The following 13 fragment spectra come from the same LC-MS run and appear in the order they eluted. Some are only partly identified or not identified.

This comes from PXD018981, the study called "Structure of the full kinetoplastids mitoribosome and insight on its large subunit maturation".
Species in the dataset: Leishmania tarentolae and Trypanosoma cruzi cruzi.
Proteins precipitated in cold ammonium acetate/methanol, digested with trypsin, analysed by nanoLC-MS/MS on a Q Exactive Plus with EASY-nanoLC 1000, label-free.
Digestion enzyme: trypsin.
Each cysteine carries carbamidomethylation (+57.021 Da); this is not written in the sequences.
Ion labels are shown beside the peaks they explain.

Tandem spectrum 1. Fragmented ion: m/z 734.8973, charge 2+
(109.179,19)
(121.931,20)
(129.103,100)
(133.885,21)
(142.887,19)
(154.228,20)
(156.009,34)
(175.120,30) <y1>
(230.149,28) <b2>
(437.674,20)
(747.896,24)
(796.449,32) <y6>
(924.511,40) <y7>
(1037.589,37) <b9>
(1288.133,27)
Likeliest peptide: TKSDIQHVKQER
Chance of being right: 0.90
Protein match: pyruvate dehydrogenase (acetyl-transferring) (LtaPh_1813400, A0A640KF87); Protein positions: 294-305; Order not fixed by the main ion series: T1-K2, S3-I5, H7-K9, Q10-E11

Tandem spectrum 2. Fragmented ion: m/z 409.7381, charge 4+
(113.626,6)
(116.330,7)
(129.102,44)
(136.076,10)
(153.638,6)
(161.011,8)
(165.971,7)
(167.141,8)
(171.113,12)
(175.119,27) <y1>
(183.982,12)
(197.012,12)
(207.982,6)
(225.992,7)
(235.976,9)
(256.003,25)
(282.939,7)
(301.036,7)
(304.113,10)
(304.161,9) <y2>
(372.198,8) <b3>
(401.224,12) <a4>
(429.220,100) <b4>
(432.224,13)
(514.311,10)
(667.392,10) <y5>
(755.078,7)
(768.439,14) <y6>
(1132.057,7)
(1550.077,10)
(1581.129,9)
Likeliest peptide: RSQGLPTKTHLLER
Chance of being right: 0.90
Protein match: Uncharacterized protein (LtaPh_3120600, A0A640KP81); Protein positions: 146-159; Order not fixed by the main ion series: R1-Q3, L5-K8, H10-L12

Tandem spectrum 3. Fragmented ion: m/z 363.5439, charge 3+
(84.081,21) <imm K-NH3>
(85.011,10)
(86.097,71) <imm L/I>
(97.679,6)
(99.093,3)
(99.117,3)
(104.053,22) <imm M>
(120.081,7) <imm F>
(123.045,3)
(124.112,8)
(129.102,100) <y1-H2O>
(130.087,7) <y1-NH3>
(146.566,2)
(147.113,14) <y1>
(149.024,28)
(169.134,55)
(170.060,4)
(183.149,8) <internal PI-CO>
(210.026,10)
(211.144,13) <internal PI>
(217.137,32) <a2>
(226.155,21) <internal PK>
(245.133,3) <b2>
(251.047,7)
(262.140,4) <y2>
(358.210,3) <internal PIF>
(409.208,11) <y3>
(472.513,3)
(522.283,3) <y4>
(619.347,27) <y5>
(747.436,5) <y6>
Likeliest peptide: IMPKPIFDK
Chance of being right: 0.99
Order not fixed by the main ion series: I1-M2

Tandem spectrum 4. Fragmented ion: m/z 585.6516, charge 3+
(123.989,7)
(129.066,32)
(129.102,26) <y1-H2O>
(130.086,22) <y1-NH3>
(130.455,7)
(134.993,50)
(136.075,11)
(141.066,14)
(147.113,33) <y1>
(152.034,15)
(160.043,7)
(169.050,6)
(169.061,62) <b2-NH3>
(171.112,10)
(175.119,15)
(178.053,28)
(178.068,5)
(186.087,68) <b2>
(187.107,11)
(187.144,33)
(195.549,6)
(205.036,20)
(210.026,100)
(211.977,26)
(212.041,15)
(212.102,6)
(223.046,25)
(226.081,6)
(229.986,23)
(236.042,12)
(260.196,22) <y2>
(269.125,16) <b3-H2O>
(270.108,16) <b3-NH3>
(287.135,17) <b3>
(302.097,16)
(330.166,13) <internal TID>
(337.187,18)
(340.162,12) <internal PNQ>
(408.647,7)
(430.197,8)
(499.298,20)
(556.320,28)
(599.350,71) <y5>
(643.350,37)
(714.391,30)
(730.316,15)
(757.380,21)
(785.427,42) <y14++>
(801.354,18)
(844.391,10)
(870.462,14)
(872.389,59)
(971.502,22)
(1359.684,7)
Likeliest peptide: GQTIDVLGRTDPNQIK
Chance of being right: 0.90
Protein match: Large ribosomal subunit protein mL46 N-terminal domain-containing protein (LtaPh_0600300, A0A640KA56); Protein positions: 190-205; Order not fixed by the main ion series: G1-Q2, I4-D11, P12-Q14
Apparently also in the isolation window: HYGGSLDAAVAASGPGVAR (3+, m/z 585.96): 175.119: y1, 499.298: y5, 556.320: y6, 643.350: y7, 714.391: y8, 730.316: b7, 801.354: b8, 872.389: b9

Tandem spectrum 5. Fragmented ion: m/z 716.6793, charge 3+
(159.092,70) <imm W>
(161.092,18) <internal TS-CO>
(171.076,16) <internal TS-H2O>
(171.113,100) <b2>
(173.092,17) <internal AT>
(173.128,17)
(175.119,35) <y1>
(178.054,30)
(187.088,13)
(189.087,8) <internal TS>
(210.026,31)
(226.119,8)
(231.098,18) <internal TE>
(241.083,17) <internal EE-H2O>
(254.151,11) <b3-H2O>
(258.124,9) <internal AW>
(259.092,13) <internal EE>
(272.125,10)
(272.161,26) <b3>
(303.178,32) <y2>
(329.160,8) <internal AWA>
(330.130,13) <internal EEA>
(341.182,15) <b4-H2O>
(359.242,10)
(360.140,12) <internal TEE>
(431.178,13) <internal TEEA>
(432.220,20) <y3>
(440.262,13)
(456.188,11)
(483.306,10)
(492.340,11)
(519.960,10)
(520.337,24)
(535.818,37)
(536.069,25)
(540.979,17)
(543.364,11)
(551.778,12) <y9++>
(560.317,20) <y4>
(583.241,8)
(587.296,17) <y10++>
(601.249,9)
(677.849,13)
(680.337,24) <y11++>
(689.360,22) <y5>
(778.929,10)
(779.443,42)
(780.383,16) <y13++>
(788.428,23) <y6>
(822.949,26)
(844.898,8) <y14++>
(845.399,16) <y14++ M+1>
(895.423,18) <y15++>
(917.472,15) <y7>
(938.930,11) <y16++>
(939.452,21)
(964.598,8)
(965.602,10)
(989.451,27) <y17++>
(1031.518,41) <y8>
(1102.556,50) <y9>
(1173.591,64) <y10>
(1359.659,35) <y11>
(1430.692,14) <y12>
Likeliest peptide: VATSTEEAWAANEVEKEQR
Chance of being right: 0.99
Protein match: Uncharacterized protein (LtaPh_2209500, A0A640KGX4); Protein positions: 339-357; Order not fixed by the main ion series: V1-A2

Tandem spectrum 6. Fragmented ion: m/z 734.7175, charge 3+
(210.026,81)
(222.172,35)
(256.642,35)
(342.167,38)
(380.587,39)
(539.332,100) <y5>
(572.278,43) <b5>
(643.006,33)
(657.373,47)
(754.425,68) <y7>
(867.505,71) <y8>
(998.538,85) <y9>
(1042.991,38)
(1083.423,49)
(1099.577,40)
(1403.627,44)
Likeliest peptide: RATNEKEFEVMITNPGPLR
Chance of being right: 0.90
Protein match: Mitochondrial RNA binding complex 1 subunit (LtaPh_3327400, A0A640KWS6); Protein positions: 157-175; Order not fixed by the main ion series: R1-E5, K6-V10, T13-N14, P15-R19

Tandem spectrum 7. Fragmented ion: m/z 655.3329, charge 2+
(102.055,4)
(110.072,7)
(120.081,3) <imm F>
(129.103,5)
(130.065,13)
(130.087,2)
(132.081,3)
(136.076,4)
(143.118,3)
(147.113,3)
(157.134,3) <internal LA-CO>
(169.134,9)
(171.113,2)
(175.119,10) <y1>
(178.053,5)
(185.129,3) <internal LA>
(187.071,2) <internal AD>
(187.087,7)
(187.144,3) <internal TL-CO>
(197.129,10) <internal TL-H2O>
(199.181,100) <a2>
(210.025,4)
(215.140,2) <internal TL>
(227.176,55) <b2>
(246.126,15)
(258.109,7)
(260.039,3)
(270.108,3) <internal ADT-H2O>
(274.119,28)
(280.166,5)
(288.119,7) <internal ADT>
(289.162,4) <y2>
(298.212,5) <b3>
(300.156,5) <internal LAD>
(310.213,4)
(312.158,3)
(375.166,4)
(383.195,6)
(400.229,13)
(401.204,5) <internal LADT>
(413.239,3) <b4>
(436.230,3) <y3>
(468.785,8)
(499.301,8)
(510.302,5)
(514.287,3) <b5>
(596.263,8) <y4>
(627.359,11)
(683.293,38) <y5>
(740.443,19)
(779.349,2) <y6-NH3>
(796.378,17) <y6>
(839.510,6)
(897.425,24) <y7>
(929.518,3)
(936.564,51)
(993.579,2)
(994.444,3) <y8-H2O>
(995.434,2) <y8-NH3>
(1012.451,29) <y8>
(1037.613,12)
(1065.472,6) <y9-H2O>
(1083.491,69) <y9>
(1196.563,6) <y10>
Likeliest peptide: LLADTLSCFNR
Chance of being right: 0.99
Protein match: Uncharacterized protein (LtaPh_1503300, A0A640KHI2); Protein positions: 61-71; Order not fixed by the main ion series: none
Apparently also in the isolation window: SWTPVLQVPQR (2+, m/z 655.86): 274.119: b2, 375.166: b3, 400.229: y3, 499.301: y4, 627.359: y5, 740.443: y6, 839.510: y7, 936.564: y8, 1037.613: y9

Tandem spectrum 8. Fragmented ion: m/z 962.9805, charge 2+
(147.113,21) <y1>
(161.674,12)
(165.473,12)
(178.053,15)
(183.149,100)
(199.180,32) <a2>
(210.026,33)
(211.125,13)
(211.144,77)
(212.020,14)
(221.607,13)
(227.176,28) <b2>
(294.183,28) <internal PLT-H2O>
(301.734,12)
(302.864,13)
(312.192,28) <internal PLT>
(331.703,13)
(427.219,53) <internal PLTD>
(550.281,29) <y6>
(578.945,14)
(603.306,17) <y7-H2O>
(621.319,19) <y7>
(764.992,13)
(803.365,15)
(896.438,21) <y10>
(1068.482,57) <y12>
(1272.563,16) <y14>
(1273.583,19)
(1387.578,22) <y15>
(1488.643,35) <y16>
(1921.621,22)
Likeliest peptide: LLPLTDGFGDSSTAGGTSTK
Chance of being right: 0.90
Protein match: Methylcrotonoyl-coa carboxylase biotinylated subunitprotein-like protein (LtaPh_3136200, A0A640KPA4); Protein positions: 644-663; Order not fixed by the main ion series: P3-L4, G7-F8, G9-D10, S11-T13, G15-T19

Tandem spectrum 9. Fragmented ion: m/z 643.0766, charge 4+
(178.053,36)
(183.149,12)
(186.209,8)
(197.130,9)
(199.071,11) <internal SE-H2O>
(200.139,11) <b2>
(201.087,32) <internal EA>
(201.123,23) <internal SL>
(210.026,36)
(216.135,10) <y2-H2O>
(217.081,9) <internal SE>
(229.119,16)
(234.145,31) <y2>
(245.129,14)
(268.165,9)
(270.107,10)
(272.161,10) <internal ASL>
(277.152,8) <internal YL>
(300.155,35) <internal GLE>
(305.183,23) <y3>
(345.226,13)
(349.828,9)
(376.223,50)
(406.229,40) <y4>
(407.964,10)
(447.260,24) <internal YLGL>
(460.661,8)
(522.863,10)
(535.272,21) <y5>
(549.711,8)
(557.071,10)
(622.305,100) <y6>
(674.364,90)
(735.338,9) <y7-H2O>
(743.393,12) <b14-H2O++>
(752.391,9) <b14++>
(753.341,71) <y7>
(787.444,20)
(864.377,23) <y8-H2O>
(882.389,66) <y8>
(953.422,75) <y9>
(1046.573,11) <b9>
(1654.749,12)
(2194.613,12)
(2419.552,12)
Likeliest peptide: KAQKEGQYLGLEASLAEMSETASK
Chance of being right: 0.90
Protein match: Treble clef zinc finger domain-containing protein (LtaPh_1803400, A0A640KEX0); Protein positions: 226-249; Order not fixed by the main ion series: K1-A2, Q3-L9, G10-S14, S23-K24

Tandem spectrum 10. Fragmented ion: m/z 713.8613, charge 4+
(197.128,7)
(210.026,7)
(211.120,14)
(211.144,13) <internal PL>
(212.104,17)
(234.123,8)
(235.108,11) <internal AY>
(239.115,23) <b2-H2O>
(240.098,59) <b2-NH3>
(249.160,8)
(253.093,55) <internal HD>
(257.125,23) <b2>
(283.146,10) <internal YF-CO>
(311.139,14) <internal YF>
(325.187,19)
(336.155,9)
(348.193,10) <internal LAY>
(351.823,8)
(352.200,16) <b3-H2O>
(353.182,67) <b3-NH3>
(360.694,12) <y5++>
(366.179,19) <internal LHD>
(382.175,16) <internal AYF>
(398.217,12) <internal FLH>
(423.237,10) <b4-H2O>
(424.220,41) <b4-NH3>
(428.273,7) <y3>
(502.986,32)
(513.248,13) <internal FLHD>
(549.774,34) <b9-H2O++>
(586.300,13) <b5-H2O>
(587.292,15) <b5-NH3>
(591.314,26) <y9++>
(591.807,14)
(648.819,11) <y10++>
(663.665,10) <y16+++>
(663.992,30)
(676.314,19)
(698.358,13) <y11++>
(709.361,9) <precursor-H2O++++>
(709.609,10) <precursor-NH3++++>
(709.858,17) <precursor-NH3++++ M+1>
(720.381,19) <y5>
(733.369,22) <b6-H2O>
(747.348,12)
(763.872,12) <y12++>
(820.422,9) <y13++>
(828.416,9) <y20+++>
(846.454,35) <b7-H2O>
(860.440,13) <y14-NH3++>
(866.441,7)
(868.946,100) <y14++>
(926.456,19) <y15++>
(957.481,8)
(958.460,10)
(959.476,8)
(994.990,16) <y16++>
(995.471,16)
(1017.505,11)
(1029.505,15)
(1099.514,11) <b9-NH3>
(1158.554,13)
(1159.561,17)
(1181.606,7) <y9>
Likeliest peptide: QQLAYFLHDPLMVDKAFDEYPRR
Chance of being right: 0.99
Protein match: 50s ribosomal protein L17, putative (LtaPh_1601600, A0A640KIQ7); Protein positions: 194-216; Order not fixed by the main ion series: A4-L7, K15-D18, E19-Y20, P21-R23

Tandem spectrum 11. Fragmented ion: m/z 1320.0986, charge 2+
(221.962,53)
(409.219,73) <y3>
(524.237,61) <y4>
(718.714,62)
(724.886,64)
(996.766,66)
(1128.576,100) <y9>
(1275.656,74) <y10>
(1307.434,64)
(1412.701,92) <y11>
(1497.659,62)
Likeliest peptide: ATLEADSSDSYSHFYTVLQDFSR
Chance of being right: 0.60

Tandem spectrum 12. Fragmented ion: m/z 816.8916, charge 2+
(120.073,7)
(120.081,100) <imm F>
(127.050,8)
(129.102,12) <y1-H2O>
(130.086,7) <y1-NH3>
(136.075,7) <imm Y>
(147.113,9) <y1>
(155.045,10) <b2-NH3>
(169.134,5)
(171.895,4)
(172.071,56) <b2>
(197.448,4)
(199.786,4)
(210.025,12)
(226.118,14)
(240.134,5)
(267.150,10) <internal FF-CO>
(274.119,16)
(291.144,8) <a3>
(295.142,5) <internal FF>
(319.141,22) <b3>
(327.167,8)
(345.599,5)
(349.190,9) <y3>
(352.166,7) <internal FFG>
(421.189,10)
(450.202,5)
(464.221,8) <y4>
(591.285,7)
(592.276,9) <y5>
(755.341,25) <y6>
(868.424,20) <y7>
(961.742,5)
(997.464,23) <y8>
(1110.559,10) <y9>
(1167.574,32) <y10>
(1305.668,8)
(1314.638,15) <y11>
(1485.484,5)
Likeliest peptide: GNFFGLELYQDAMK
Chance of being right: 0.99
Protein match: Large ribosomal subunit protein mL46 N-terminal domain-containing protein (LtaPh_0600300, A0A640KA56); Protein positions: 206-219; Order not fixed by the main ion series: G1-N2, A12-M13

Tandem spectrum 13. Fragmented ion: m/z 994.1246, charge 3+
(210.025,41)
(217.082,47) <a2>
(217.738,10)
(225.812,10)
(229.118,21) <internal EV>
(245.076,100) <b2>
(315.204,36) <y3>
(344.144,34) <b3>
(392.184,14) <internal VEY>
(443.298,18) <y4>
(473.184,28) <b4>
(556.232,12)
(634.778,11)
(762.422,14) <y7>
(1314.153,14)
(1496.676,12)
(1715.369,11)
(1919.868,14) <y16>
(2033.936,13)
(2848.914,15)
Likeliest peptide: DEVEYALQLTNDEFQEMYGFDKPAK
Chance of being right: 0.90
Protein match: Rhodanese domain-containing protein (LtaPh_3035700, A0A640KTV9); Protein positions: 106-130; Order not fixed by the main ion series: D1-E2, Y5-L9, T10-Y18, G19-D21, P23-K25